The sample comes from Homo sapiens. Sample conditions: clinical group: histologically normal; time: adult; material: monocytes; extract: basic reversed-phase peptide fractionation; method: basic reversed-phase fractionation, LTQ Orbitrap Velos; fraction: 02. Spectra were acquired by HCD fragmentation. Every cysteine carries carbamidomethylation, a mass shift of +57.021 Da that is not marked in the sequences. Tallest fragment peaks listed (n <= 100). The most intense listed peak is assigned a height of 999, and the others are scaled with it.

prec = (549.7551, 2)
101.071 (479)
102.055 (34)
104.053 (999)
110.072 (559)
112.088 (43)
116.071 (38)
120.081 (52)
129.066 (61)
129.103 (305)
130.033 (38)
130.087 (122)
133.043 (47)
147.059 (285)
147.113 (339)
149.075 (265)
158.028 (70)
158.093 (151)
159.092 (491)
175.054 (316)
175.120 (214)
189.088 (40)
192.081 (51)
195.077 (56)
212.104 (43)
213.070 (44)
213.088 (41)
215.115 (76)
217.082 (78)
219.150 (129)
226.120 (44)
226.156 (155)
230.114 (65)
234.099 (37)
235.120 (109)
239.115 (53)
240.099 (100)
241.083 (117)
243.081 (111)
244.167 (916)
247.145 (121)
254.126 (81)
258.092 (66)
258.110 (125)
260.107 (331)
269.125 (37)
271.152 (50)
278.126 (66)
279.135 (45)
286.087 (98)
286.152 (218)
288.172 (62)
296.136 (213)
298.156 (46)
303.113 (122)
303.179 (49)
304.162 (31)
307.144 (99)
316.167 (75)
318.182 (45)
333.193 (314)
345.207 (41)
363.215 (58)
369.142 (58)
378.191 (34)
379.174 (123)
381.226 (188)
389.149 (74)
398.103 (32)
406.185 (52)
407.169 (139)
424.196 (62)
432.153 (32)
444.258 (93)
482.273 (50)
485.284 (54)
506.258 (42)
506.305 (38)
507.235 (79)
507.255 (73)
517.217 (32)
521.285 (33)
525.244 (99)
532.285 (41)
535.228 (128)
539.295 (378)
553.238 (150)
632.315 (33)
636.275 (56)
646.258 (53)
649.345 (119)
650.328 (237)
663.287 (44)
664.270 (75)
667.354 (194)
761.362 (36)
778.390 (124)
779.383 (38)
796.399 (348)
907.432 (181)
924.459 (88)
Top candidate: (carb)-MQEQGTHPK
Assignment confidence: confident
Mods: carbamylation on the N-terminus
Monoisotopic mass: 1097.4924 Da
Protein match: Myosin-9 (MYH9, P35579)
Protein positions: 547-555
Taxon: Homo sapiens
Residues the ladder does not order: none
Fragment annotation:
  147.113 y1
  244.167 y2
  381.226 y3
  482.273 y4
  539.295 y5
  667.354 y6
  796.399 y7
  924.459 y8
  175.054 b1
  303.113 b2
  432.153 b3
  129.103 y1-18
  130.087 y1-17
  226.156 y2-18
  363.215 y3-18
  521.285 y5-18
  649.345 y6-18
  650.328 y6-17
  778.390 y7-18
  907.432 y8-17
  286.087 b2-17
  147.059 a1
  230.114 internal QE-28
  235.120 internal HP
  239.115 internal TH
  240.099 internal QE-18
  258.110 internal QE
  278.126 internal GTH-18
  296.136 internal GTH
  424.196 internal QGTH
  101.071 imm(Q)
  102.055 imm(E)
  104.053 imm(M)
  110.072 imm(H)